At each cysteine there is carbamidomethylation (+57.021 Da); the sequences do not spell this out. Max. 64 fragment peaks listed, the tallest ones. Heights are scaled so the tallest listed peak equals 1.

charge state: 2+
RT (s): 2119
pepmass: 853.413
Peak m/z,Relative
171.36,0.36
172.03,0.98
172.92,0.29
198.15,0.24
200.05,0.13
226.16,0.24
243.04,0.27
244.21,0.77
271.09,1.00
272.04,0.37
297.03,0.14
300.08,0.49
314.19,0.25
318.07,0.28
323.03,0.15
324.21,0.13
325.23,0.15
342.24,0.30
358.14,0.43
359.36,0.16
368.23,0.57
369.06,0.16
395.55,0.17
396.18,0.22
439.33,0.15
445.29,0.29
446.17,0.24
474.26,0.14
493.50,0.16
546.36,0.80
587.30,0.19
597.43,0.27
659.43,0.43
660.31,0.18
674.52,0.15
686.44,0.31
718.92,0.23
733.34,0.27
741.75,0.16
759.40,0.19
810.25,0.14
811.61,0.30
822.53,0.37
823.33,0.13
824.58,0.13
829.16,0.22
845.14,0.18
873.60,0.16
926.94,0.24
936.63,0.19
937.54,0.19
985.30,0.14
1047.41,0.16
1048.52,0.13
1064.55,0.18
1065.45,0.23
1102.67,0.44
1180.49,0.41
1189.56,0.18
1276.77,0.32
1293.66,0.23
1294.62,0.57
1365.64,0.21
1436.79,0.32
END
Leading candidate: GNVAANDQNYLTSNPK (0.99)
Intensity explained: 40%; Bond coverage: 12 of 15; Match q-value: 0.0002; Stretches of unproven order: G1-N2, N6-D7, P15-K16
Assignments:
ion	m/z
b3	271.09
b2	172.03
y5	546.36
y2	244.21
y6	659.43
y3	358.14
y7	822.53
b4	342.24
y4	445.29
a4	314.19
y2-H2O	226.16
y11	1293.66
b5-NH3	396.18
y8	936.63
y9	1064.55
y6 iso1	660.31
b10	1047.41
b4-NH3	325.23
b10 iso1	1048.52

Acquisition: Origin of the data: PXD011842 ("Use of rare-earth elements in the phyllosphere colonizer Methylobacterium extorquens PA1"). Species: Methylorubrum extorquens PA1. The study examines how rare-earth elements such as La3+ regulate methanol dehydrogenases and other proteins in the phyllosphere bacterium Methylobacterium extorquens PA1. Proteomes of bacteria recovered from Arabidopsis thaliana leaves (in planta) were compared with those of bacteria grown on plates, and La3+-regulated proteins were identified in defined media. The sample: strain: PA1; material: bacterial cells. Protein cleavage by trypsin. Instrument and fragmentation method: Orbitrap Fusion, HCD. Fragments were measured at unit resolution, so match them within 0.5 m/z.